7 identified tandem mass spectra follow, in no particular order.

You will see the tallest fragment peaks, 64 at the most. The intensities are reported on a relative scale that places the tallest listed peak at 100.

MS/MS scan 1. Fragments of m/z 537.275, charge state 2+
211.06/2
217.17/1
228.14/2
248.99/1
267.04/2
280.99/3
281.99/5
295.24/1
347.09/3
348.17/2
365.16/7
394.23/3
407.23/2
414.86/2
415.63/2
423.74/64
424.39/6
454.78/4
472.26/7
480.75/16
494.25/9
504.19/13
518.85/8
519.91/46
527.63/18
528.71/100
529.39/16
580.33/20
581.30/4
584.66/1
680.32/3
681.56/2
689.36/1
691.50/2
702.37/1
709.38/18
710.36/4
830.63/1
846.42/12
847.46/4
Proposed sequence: INHEGEVNR[+6.0201] (confidence 99%)
PTMs: a heavy SILAC label on R9
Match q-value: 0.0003
Precursor neutral mass: 1072.535 Da
Residues the ladder does not order: G5-E6, V7-R9
Explained peaks:
211.06/2 "unknown"
217.17/1 "unknown"
228.14/2 "b2"
248.99/1 "unknown"
267.04/2 "unknown"
280.99/3 "unknown"
281.99/5 "unknown"
295.24/1 "unknown"
347.09/3 "b3-H2O"
348.17/2 "unknown"
365.16/7 "b3"
394.23/3 "y3"
407.23/2 "unknown"
414.86/2 "unknown"
415.63/2 "unknown"
423.74/64 "y7 2+"
424.39/6 "unknown"
454.78/4 "unknown"
472.26/7 "unknown"
480.75/16 "y8 2+"
494.25/9 "b4"
504.19/13 "unknown"
518.85/8 "unknown"
519.91/46 "unknown"
527.63/18 "unknown"
528.71/100 "precursor-H2O 2+"
529.39/16 "unknown"
580.33/20 "y5"
581.30/4 "y5 isotope"
584.66/1 "unknown"
680.32/3 "b6"
681.56/2 "unknown"
689.36/1 "unknown"
691.50/2 "y6-H2O"
702.37/1 "unknown"
709.38/18 "y6"
710.36/4 "y6 isotope"
830.63/1 "unknown"
846.42/12 "y7"
847.46/4 "y7 isotope"

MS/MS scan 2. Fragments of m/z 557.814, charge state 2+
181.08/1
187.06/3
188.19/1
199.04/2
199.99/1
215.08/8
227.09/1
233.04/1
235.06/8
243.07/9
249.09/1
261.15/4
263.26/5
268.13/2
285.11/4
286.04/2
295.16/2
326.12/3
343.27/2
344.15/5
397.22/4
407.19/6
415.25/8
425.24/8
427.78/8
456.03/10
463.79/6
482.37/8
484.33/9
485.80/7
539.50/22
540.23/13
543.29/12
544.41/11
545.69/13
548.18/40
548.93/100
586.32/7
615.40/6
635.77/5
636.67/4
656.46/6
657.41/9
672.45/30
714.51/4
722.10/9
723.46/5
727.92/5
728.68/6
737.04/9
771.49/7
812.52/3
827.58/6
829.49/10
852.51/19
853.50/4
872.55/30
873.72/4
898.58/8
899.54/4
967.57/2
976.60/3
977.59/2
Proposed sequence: LETVGSIFSR[+6.0201] (confidence 99%)
PTMs: a heavy SILAC label on R10
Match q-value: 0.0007
Precursor neutral mass: 1113.613 Da
Residues the ladder does not order: L1-E2, S6-I7
Explained peaks:
181.08/1 "y1"
187.06/3 "unknown"
188.19/1 "unknown"
199.04/2 "unknown"
199.99/1 "unknown"
215.08/8 "a2"
227.09/1 "unknown"
233.04/1 "unknown"
235.06/8 "unknown"
243.07/9 "b2"
249.09/1 "unknown"
261.15/4 "unknown"
263.26/5 "unknown"
268.13/2 "y2"
285.11/4 "unknown"
286.04/2 "unknown"
295.16/2 "unknown"
326.12/3 "b3-H2O"
343.27/2 "unknown"
344.15/5 "b3"
397.22/4 "y3-H2O"
407.19/6 "unknown"
415.25/8 "y3"
425.24/8 "b4-H2O"
427.78/8 "unknown"
456.03/10 "unknown"
463.79/6 "unknown"
482.37/8 "b5-H2O"
484.33/9 "unknown"
485.80/7 "unknown"
539.50/22 "unknown"
540.23/13 "unknown"
543.29/12 "unknown"
544.41/11 "unknown"
545.69/13 "unknown"
548.18/40 "unknown"
548.93/100 "precursor-H2O 2+"
586.32/7 "unknown"
615.40/6 "y5"
635.77/5 "unknown"
636.67/4 "unknown"
656.46/6 "unknown"
657.41/9 "unknown"
672.45/30 "y6"
714.51/4 "unknown"
722.10/9 "unknown"
723.46/5 "unknown"
727.92/5 "unknown"
728.68/6 "unknown"
737.04/9 "unknown"
771.49/7 "y7"
812.52/3 "unknown"
827.58/6 "unknown"
829.49/10 "b8-H2O"
852.51/19 "unknown"
853.50/4 "unknown"
872.55/30 "y8"
873.72/4 "y8 isotope"
898.58/8 "unknown"
899.54/4 "unknown"
967.57/2 "unknown"
976.60/3 "unknown"
977.59/2 "unknown"

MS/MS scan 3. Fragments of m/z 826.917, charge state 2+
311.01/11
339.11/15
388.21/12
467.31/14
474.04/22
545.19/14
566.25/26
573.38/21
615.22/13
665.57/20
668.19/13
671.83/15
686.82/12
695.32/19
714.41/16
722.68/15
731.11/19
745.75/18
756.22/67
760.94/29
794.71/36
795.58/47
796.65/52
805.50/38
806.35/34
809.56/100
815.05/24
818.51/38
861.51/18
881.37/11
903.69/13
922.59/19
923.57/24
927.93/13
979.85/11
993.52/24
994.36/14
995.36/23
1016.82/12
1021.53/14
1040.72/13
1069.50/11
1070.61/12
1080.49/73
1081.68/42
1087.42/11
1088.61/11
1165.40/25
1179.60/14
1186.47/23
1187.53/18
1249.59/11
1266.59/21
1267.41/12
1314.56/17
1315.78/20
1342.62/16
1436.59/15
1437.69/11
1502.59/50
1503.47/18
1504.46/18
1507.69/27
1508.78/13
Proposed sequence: YFYVSAEQVVQGMK[+4.0251] (confidence 99%)
PTMs: a SILAC label on K14
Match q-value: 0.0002
Precursor neutral mass: 1651.819 Da
Residues the ladder does not order: Y1-F2, A6-V9, G12-M13
Explained peaks:
311.01/11 "b2"
339.11/15 "y3"
388.21/12 "unknown"
467.31/14 "y4"
474.04/22 "b3"
545.19/14 "a4"
566.25/26 "y5"
573.38/21 "unknown"
615.22/13 "unknown"
665.57/20 "unknown"
668.19/13 "unknown"
671.83/15 "y12 2+"
686.82/12 "unknown"
695.32/19 "unknown"
714.41/16 "unknown"
722.68/15 "unknown"
731.11/19 "unknown"
745.75/18 "unknown"
756.22/67 "unknown"
760.94/29 "unknown"
794.71/36 "unknown"
795.58/47 "unknown"
796.65/52 "unknown"
805.50/38 "unknown"
806.35/34 "unknown"
809.56/100 "unknown"
815.05/24 "unknown"
818.51/38 "unknown"
861.51/18 "unknown"
881.37/11 "unknown"
903.69/13 "unknown"
922.59/19 "unknown"
923.57/24 "unknown"
927.93/13 "unknown"
979.85/11 "unknown"
993.52/24 "y9"
994.36/14 "y9 isotope"
995.36/23 "unknown"
1016.82/12 "unknown"
1021.53/14 "unknown"
1040.72/13 "unknown"
1069.50/11 "b9-H2O"
1070.61/12 "unknown"
1080.49/73 "y10"
1081.68/42 "y10 isotope"
1087.42/11 "b9"
1088.61/11 "unknown"
1165.40/25 "unknown"
1179.60/14 "y11"
1186.47/23 "b10"
1187.53/18 "b10 isotope"
1249.59/11 "unknown"
1266.59/21 "unknown"
1267.41/12 "unknown"
1314.56/17 "b11"
1315.78/20 "unknown"
1342.62/16 "y12"
1436.59/15 "unknown"
1437.69/11 "unknown"
1502.59/50 "b13"
1503.47/18 "b13 isotope"
1504.46/18 "unknown"
1507.69/27 "unknown"
1508.78/13 "unknown"

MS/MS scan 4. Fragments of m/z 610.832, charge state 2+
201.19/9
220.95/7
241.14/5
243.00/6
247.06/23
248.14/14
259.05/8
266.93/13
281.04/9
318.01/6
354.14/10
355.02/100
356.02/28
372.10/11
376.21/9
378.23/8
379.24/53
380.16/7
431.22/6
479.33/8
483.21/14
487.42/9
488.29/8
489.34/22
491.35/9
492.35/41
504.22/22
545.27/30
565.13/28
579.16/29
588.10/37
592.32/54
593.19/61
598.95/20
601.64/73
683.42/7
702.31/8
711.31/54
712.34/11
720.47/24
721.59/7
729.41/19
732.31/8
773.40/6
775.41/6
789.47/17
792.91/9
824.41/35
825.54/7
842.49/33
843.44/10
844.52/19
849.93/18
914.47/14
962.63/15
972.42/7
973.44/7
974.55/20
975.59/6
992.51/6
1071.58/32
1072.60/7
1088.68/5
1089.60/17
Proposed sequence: EELEEVIK[+4.0251]DI (confidence 99%)
PTMs: a SILAC label on K8
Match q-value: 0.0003
Precursor neutral mass: 1219.649 Da
Residues the ladder does not order: E5-V6
Explained peaks:
201.19/9 "unknown"
220.95/7 "unknown"
241.14/5 "b2-H2O"
243.00/6 "unknown"
247.06/23 "y2"
248.14/14 "unknown"
259.05/8 "b2"
266.93/13 "unknown"
281.04/9 "unknown"
318.01/6 "unknown"
354.14/10 "b3-H2O"
355.02/100 "unknown"
356.02/28 "unknown"
372.10/11 "b3"
376.21/9 "unknown"
378.23/8 "unknown"
379.24/53 "y3"
380.16/7 "y3 isotope"
431.22/6 "unknown"
479.33/8 "unknown"
483.21/14 "b4-H2O"
487.42/9 "unknown"
488.29/8 "unknown"
489.34/22 "unknown"
491.35/9 "unknown"
492.35/41 "y4"
504.22/22 "unknown"
545.27/30 "b9 2+"
565.13/28 "unknown"
579.16/29 "unknown"
588.10/37 "unknown"
592.32/54 "unknown"
593.19/61 "unknown"
598.95/20 "unknown"
601.64/73 "precursor-H2O 2+"
683.42/7 "unknown"
702.31/8 "unknown"
711.31/54 "b6-H2O"
712.34/11 "b6-H2O isotope"
720.47/24 "y6"
721.59/7 "y6 isotope"
729.41/19 "b6"
732.31/8 "unknown"
773.40/6 "unknown"
775.41/6 "unknown"
789.47/17 "unknown"
792.91/9 "unknown"
824.41/35 "b7-H2O"
825.54/7 "b7-H2O isotope"
842.49/33 "b7"
843.44/10 "b7 isotope"
844.52/19 "unknown"
849.93/18 "unknown"
914.47/14 "unknown"
962.63/15 "y8"
972.42/7 "unknown"
973.44/7 "unknown"
974.55/20 "b8"
975.59/6 "b8 isotope"
992.51/6 "unknown"
1071.58/32 "b9-H2O"
1072.60/7 "unknown"
1088.68/5 "unknown"
1089.60/17 "b9"

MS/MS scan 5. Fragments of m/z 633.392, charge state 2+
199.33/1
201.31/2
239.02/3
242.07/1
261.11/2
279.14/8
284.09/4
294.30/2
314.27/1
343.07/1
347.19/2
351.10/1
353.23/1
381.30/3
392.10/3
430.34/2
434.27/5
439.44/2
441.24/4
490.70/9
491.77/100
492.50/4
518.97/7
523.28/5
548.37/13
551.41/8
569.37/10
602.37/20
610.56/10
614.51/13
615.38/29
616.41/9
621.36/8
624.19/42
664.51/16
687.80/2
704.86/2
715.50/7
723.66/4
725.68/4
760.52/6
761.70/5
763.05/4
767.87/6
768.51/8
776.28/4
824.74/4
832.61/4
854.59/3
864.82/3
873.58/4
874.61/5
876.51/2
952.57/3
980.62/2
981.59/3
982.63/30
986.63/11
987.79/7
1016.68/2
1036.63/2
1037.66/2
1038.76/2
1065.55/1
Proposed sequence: GLLPGLLPAPADK[+4.0251] (confidence 99%)
PTMs: a SILAC label on K13
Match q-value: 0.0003
Precursor neutral mass: 1264.769 Da
Residues the ladder does not order: G1-L2, G5-L6, P8-A9, P10-K13
Explained peaks:
199.33/1 "unknown"
201.31/2 "unknown"
239.02/3 "unknown"
242.07/1 "unknown"
261.11/2 "unknown"
279.14/8 "unknown"
284.09/4 "unknown"
294.30/2 "unknown"
314.27/1 "unknown"
343.07/1 "unknown"
347.19/2 "unknown"
351.10/1 "unknown"
353.23/1 "unknown"
381.30/3 "b4"
392.10/3 "unknown"
430.34/2 "unknown"
434.27/5 "y4"
439.44/2 "unknown"
441.24/4 "unknown"
490.70/9 "unknown"
491.77/100 "y10 2+"
492.50/4 "unknown"
518.97/7 "unknown"
523.28/5 "unknown"
548.37/13 "y11 2+"
551.41/8 "b6"
569.37/10 "unknown"
602.37/20 "y6"
610.56/10 "unknown"
614.51/13 "unknown"
615.38/29 "unknown"
616.41/9 "unknown"
621.36/8 "unknown"
624.19/42 "precursor-H2O 2+"
664.51/16 "b7"
687.80/2 "unknown"
704.86/2 "unknown"
715.50/7 "y7"
723.66/4 "unknown"
725.68/4 "unknown"
760.52/6 "unknown"
761.70/5 "unknown"
763.05/4 "unknown"
767.87/6 "unknown"
768.51/8 "unknown"
776.28/4 "unknown"
824.74/4 "unknown"
832.61/4 "b9"
854.59/3 "unknown"
864.82/3 "unknown"
873.58/4 "unknown"
874.61/5 "unknown"
876.51/2 "unknown"
952.57/3 "unknown"
980.62/2 "unknown"
981.59/3 "unknown"
982.63/30 "y10"
986.63/11 "unknown"
987.79/7 "unknown"
1016.68/2 "unknown"
1036.63/2 "unknown"
1037.66/2 "unknown"
1038.76/2 "unknown"
1065.55/1 "unknown"

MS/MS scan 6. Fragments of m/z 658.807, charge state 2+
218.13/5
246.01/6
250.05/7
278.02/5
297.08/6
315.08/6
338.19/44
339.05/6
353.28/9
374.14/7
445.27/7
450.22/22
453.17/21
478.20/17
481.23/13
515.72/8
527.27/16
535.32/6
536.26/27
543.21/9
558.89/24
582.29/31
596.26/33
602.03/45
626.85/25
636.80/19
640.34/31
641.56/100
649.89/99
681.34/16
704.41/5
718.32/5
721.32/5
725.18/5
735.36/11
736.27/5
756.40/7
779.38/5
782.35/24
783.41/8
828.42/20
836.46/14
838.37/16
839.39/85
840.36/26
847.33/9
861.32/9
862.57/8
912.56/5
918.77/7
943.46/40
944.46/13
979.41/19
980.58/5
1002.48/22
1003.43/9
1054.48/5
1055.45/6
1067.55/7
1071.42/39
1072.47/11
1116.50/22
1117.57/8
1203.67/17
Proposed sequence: ISNYGWDQSDK[+4.0251] (confidence 99%)
PTMs: a SILAC label on K11
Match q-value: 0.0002
Precursor neutral mass: 1315.599 Da
Residues the ladder does not order: S9-K11
Explained peaks:
218.13/5 "unknown"
246.01/6 "unknown"
250.05/7 "unknown"
278.02/5 "unknown"
297.08/6 "b3-H2O"
315.08/6 "b3"
338.19/44 "unknown"
339.05/6 "unknown"
353.28/9 "y3"
374.14/7 "unknown"
445.27/7 "unknown"
450.22/22 "a4"
453.17/21 "unknown"
478.20/17 "b4"
481.23/13 "y4"
515.72/8 "unknown"
527.27/16 "unknown"
535.32/6 "b5"
536.26/27 "unknown"
543.21/9 "unknown"
558.89/24 "y9 2+"
582.29/31 "unknown"
596.26/33 "y5"
602.03/45 "y10 2+"
626.85/25 "unknown"
636.80/19 "unknown"
640.34/31 "unknown"
641.56/100 "unknown"
649.89/99 "precursor-H2O 2+"
681.34/16 "unknown"
704.41/5 "b6-NH3"
718.32/5 "unknown"
721.32/5 "b6"
725.18/5 "unknown"
735.36/11 "unknown"
736.27/5 "unknown"
756.40/7 "unknown"
779.38/5 "unknown"
782.35/24 "y6"
783.41/8 "y6 isotope"
828.42/20 "unknown"
836.46/14 "b7"
838.37/16 "unknown"
839.39/85 "y7"
840.36/26 "y7 isotope"
847.33/9 "unknown"
861.32/9 "unknown"
862.57/8 "unknown"
912.56/5 "unknown"
918.77/7 "unknown"
943.46/40 "unknown"
944.46/13 "unknown"
979.41/19 "unknown"
980.58/5 "unknown"
1002.48/22 "y8"
1003.43/9 "y8 isotope"
1054.48/5 "unknown"
1055.45/6 "unknown"
1067.55/7 "unknown"
1071.42/39 "unknown"
1072.47/11 "unknown"
1116.50/22 "y9"
1117.57/8 "y9 isotope"
1203.67/17 "y10"

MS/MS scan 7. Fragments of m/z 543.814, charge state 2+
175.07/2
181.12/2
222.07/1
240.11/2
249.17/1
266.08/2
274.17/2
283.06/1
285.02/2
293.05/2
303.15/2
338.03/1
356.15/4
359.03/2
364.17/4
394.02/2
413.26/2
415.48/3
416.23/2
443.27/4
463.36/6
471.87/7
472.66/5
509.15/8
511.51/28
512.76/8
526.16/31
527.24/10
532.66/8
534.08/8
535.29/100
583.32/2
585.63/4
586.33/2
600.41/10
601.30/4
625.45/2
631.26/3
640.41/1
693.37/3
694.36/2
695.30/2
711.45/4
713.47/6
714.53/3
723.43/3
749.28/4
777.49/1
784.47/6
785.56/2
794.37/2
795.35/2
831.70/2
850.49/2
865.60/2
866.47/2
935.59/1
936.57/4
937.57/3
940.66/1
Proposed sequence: SGGTALHVAAAK[+4.0251] (confidence 99%)
PTMs: a SILAC label on K12
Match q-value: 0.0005
Precursor neutral mass: 1085.613 Da
Residues the ladder does not order: S1-G2
Explained peaks:
175.07/2 "unknown"
181.12/2 "unknown"
222.07/1 "unknown"
240.11/2 "unknown"
249.17/1 "unknown"
266.08/2 "unknown"
274.17/2 "unknown"
283.06/1 "unknown"
285.02/2 "unknown"
293.05/2 "unknown"
303.15/2 "unknown"
338.03/1 "unknown"
356.15/4 "b5-H2O"
359.03/2 "unknown"
364.17/4 "y4"
394.02/2 "unknown"
413.26/2 "unknown"
415.48/3 "unknown"
416.23/2 "unknown"
443.27/4 "y9 2+"
463.36/6 "y5"
471.87/7 "y10 2+"
472.66/5 "unknown"
509.15/8 "unknown"
511.51/28 "unknown"
512.76/8 "unknown"
526.16/31 "unknown"
527.24/10 "unknown"
532.66/8 "unknown"
534.08/8 "unknown"
535.29/100 "precursor-H2O 2+"
583.32/2 "y6-NH3"
585.63/4 "unknown"
586.33/2 "unknown"
600.41/10 "y6"
601.30/4 "y6 isotope"
625.45/2 "unknown"
631.26/3 "unknown"
640.41/1 "unknown"
693.37/3 "unknown"
694.36/2 "unknown"
695.30/2 "unknown"
711.45/4 "unknown"
713.47/6 "y7"
714.53/3 "y7 isotope"
723.43/3 "b8"
749.28/4 "unknown"
777.49/1 "unknown"
784.47/6 "y8"
785.56/2 "y8 isotope"
794.37/2 "unknown"
795.35/2 "unknown"
831.70/2 "unknown"
850.49/2 "unknown"
865.60/2 "b10"
866.47/2 "unknown"
935.59/1 "unknown"
936.57/4 "b11"
937.57/3 "b11 isotope"
940.66/1 "unknown"

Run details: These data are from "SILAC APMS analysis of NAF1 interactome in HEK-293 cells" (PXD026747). The material is from Homo sapiens. Affinity purification of GFP-tagged H/ACA RNP proteins (NAF1, NHP2, GAR1) from inducible HEK293 cells with SILAC labelling against control cells without the tagged protein. The aim is to map the interactome and the assembly intermediates of box H/ACA RNPs. Digestion enzyme: trypsin. Instrument: LTQ Orbitrap Elite. Fragments were measured at unit resolution, so match them within 0.5 m/z.